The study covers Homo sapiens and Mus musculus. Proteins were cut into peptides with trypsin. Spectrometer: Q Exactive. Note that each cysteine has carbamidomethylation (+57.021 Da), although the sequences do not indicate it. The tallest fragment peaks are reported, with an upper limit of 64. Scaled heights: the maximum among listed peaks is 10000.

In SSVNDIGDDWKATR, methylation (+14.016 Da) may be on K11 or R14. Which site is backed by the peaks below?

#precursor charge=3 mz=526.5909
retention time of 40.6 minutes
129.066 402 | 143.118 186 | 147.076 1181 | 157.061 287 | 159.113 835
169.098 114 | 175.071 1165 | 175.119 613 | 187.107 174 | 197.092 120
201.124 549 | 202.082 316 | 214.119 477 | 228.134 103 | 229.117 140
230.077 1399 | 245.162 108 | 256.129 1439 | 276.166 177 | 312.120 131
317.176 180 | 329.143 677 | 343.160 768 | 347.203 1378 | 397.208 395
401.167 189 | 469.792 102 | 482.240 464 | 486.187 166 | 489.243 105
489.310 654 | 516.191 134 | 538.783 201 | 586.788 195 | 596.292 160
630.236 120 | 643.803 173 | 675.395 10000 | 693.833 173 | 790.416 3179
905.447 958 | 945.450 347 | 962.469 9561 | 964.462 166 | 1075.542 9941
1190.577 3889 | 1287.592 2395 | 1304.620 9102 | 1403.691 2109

Placement on K11 fits y1 at 175.119, y2 at 276.166 and y3 at 347.203; placement on R14 does not. The modification is placed on K11, which gives SSVNDIGDDWK[Methyl]ATR.

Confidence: 0.90
Fragment matches: 175.119 [y1] | 276.166 [y2] | 347.203 [y3] | 489.310 [y4] | 245.162 [y4++] | 675.395 [y5] | 790.416 [y6] | 905.447 [y7] | 962.469 [y8] | 1075.542 [y9] | 1190.577 [y10] | 1304.620 [y11] | 1403.691 [y12] | 175.071 [b2] | 945.450 [y8-NH3] | 586.788 [y10-H2O++] | 1287.592 [y11-NH3] | 643.803 [y11-H2O++] | 693.833 [y12-NH3++] | 157.061 [b2-H2O] | 256.129 [b3-H2O] | 486.187 [b5-NH3] | 147.076 [a2] | 159.113 [SV-CO internal] | 169.098 [SV-H2O internal] | 187.107 [SV internal] | 201.124 [DI-CO internal] | 202.082 [ND-CO internal] | 214.119 [VN internal] | 229.117 [DI internal] | 230.077 [ND internal] | 329.143 [VND internal] | 343.160 [NDI internal] | 401.167 [DIGD internal]